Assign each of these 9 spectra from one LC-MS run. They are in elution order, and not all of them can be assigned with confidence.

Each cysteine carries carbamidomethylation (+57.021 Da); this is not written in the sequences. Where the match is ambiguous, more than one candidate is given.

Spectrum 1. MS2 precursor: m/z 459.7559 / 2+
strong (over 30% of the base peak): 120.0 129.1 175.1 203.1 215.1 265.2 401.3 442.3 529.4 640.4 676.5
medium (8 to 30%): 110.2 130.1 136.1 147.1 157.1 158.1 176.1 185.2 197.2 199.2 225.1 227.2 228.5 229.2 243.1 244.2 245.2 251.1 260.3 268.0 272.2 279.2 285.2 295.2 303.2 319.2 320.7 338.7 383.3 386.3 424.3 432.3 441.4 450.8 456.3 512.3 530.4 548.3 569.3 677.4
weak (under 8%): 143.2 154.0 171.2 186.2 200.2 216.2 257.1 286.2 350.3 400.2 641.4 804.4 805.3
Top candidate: EIFPERK
Probability: 0.80
Precursor neutral mass: 917.497 Da
Ions assigned:
imm(F)	120.0
y1-H2O	129.1
y1	147.1
a2	215.1
b2-H2O	225.1
b2	243.1
y4^2	265.2
y2-H2O	285.2
y2	303.2
y5^2	338.7
y3	432.3
precursor-H2O^2	450.8
y4	529.4
y4 13C	530.4
y5	676.5
y5 13C	677.4

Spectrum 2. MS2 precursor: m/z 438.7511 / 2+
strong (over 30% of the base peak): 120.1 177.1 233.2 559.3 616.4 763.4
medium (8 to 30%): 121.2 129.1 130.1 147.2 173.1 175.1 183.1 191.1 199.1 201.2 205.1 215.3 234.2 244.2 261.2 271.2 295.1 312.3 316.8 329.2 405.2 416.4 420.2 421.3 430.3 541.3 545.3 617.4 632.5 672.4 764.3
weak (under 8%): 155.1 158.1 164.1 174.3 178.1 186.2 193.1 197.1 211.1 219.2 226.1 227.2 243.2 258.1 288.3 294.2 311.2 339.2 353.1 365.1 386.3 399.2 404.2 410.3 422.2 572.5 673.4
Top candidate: LFAEQIR
Probability: 0.95
Modifications: none
Theoretical neutral mass: 875.4865 Da
Precursor mass error: +1.3 ppm
From protein: Pyruvate dehydrogenase E1 component (aceE, P57301)
Protein positions: 807-813
Precursor neutral mass: 875.488 Da
Ions assigned:
imm(F)	120.1
y1-NH3	158.1
y1	175.1
a2	233.2
b2-H2O	243.2
b2	261.2
y2-NH3	271.2
y2	288.3
y3-NH3	399.2
y3	416.4
y4	545.3
y5	616.4
y5 13C	617.4
y6	763.4
y6 13C	764.3

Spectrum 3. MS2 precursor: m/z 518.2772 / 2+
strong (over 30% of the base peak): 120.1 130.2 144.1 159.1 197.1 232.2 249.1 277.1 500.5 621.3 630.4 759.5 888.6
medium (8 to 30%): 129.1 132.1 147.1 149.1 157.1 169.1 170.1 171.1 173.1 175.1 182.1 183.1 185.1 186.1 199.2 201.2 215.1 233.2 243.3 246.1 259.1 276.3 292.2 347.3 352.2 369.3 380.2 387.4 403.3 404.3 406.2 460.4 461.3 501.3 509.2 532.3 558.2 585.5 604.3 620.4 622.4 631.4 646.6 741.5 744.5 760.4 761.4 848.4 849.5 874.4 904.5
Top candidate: FEELIQTR
Probability: 0.98
Modifications: none
Theoretical neutral mass: 1034.5397 Da
Precursor mass error: +0.2 ppm
From protein: Chaperone protein DnaK (dnaK, O32464)
Protein positions: 529-536
Precursor neutral mass: 1034.540 Da
Ions assigned:
y1-H2O	157.1
y1	175.1
a2	249.1
y2	276.3
b2	277.1
y3	404.3
b3	406.2
precursor-H2O^2	509.2
y5	630.4
y6	759.5
y7	888.6

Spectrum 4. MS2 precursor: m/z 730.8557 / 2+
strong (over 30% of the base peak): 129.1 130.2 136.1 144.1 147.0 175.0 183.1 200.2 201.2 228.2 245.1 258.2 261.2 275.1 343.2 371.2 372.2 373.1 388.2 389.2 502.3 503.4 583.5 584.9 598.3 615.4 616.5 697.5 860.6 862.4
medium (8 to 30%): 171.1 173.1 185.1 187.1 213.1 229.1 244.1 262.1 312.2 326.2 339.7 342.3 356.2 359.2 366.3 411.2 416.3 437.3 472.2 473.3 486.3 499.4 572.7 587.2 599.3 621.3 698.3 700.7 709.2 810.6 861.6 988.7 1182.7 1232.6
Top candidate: EEICLDNNVLNK
Probability: 0.55
Precursor neutral mass: 1459.697 Da
Ions assigned:
y1-H2O	129.1
y1	147.0
y2-NH3	244.1
y2	261.2
y3-H2O	356.2
b3	372.2
y4	473.3
y5	587.2
b10-H2O	1182.7

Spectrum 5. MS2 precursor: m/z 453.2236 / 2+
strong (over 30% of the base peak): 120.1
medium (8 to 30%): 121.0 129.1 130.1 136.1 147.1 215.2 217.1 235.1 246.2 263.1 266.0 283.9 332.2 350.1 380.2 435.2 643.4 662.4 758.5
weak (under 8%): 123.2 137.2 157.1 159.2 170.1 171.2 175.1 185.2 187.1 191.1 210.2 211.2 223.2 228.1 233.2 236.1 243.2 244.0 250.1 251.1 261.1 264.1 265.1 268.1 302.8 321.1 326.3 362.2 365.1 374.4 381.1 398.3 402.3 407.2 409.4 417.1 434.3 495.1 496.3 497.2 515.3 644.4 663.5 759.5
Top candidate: FDFSYVK
Probability: 0.95
Modifications: none
Theoretical neutral mass: 904.4331 Da
Precursor mass error: -0.5 ppm
From protein: Alanine--tRNA ligase (alaS, P57483)
Protein positions: 596-602
Precursor neutral mass: 904.433 Da
Ions assigned:
y1-H2O	129.1
y1-NH3	130.1
imm(Y)	136.1
y1	147.1
a2	235.1
y2	246.2
b2	263.1
y3	409.4
b4	497.2
y5	643.4
y5 13C	644.4
y6	758.5

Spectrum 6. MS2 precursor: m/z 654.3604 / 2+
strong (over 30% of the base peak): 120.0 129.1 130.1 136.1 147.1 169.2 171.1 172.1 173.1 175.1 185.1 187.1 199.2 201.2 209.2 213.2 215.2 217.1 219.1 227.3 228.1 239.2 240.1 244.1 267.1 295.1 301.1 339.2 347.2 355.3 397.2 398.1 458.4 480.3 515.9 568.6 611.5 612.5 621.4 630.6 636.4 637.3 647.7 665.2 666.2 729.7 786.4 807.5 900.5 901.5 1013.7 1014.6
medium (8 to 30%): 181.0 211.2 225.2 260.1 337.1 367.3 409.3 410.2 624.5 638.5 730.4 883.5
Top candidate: YMINGVLTLAGR
Probability: 0.95
Modifications: none
Theoretical neutral mass: 1306.7067 Da
Precursor mass error: -0.4 ppm
From protein: UPF0053 protein BU323 (BU323, P57408)
Protein positions: 294-305
Precursor neutral mass: 1306.706 Da
Ions assigned:
y1	175.1
a2	267.1
b2	295.1
y6	630.6
y7	729.7
y8	786.4
y9-NH3	883.5
y9	900.5
y9 13C	901.5
y10	1013.7
y10 13C	1014.6

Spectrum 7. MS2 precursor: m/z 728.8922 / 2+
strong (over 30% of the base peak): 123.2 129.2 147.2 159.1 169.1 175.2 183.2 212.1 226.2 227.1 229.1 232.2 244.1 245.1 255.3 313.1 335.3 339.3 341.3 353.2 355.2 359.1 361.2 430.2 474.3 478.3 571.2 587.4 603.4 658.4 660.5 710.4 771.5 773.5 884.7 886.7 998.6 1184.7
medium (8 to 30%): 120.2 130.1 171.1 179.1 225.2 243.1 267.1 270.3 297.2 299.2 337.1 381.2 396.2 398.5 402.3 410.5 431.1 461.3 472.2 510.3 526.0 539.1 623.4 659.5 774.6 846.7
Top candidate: GNTGENLLQLLER
Probability: 0.90
Modifications: none
Theoretical neutral mass: 1455.7682 Da
Precursor mass error: +1.2 ppm
From protein: Small ribosomal subunit protein uS4 (rpsD, P41186)
Protein positions: 84-96
Precursor neutral mass: 1455.770 Da
Ions assigned:
y1	175.2
b4-NH3	313.1
y5	658.4
y5 13C	659.5
y6	771.5
y7	884.7
y8	998.6
y10	1184.7

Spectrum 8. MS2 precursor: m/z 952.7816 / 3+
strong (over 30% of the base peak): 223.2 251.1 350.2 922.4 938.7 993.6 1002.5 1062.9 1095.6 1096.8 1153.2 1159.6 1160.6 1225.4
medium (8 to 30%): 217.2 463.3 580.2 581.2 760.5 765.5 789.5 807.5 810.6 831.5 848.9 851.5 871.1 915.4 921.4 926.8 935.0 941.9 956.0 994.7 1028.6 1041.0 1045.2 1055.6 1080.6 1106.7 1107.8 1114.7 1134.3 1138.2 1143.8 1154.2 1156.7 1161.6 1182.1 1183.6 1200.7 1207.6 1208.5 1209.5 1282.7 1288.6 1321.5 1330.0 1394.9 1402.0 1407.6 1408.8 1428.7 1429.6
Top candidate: SYVLPSLPYSYNALEPFFDEETM(+15.99)K
Probability: 0.90
Modifications: oxidation on M23
Theoretical neutral mass: 2855.3252 Da
Precursor mass error: -0.8 ppm
From protein: Superoxide dismutase [Mn] (sodA, P57286)
Protein positions: 2-25
Precursor neutral mass: 2855.323 Da
Ions assigned:
a2	223.2
b2	251.1
b3	350.2
b4	463.3
b7	760.5
y7	915.4
b18^2	1045.2
y9	1159.6
y9 13C	1160.6
y10	1288.6

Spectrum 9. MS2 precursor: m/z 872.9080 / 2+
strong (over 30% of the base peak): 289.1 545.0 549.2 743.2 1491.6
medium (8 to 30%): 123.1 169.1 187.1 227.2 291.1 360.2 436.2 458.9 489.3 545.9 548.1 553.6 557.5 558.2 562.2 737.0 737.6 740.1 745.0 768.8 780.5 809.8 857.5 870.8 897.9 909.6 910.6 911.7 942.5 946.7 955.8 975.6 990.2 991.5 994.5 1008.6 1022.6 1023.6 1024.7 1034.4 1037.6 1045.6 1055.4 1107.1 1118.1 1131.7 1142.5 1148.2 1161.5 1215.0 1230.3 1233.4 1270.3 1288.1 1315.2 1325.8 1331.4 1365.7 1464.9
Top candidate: not identified
Precursor neutral mass: 1743.801 Da

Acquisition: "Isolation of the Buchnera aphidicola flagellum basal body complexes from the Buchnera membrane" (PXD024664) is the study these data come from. The analysed material came from Buchnera aphidicola str. APS (Acyrthosiphon pisum). The sample: strain: APS (symbiont of Acyrthosiphon pisum); material: Buchnera cells isolated from pea aphids; host: Acyrthosiphon pisum line LSR1, 4th instar. Protein cleavage by trypsin. Measurements were performed with Orbitrap Fusion as the instrument. Fragment m/z values are accurate only to about 0.5.